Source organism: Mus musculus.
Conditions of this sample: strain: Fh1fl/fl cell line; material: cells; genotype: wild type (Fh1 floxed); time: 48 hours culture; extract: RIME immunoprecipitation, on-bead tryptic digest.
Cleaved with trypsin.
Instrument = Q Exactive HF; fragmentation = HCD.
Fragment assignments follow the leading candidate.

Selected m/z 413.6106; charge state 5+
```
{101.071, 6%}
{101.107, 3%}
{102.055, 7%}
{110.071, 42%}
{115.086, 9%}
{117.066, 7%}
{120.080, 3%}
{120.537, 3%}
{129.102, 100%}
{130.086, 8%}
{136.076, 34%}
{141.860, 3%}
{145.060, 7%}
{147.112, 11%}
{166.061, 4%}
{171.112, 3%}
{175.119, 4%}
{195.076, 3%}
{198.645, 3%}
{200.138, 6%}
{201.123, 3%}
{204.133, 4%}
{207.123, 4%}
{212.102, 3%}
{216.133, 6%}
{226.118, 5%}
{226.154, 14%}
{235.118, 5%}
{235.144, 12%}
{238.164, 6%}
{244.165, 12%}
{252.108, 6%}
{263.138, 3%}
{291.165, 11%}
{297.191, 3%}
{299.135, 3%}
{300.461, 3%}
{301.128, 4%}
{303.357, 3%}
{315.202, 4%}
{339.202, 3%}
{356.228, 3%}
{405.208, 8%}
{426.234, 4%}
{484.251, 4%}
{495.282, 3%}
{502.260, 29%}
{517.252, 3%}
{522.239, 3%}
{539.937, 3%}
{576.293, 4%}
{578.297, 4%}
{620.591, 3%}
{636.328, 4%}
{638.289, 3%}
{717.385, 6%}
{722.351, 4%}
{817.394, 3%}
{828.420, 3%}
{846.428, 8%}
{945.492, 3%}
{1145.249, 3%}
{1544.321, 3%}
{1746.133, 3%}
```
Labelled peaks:
147.112 → y1
204.133 → y2
291.165 → y3
405.208 → y4
502.260 → y5
717.385 → y7
846.428 → y8
945.492 → y9
145.060 → b2
722.351 → b7
129.102 → y1-H2O
130.086 → y1-NH3
484.251 → y5-H2O
828.420 → y8-H2O
226.118 → b3-H2O
117.066 → a2
216.133 → a3
207.123 → int PH-CO
212.102 → int PN
226.154 → int KP
235.118 → int PH
235.144 → int YV-CO
252.108 → int NH
263.138 → int YV
299.135 → int PNS
301.128 → int HY
101.107 → imm K
102.055 → imm E
110.071 → imm H
136.076 → imm Y
Likeliest peptide: SGVNHNIPHYVESKPNSGK
Conf.: 99%
Modified residues: none
Elemental formula: C89H138N28O29
Calculated monoisotopic mass: 2063.0185 Da
Precursor mass error: -0.9 ppm
Intensity explained: 73%
Bond coverage: 10 of 18
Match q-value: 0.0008
Protein match: Centrosomal protein of 152 kDa (Cep152, A2AUM9)
Position in protein: 1423-1441
Organism: Mus musculus
Order taken from the database: S1-G2, V3-I7, P8-Y10, S13-K14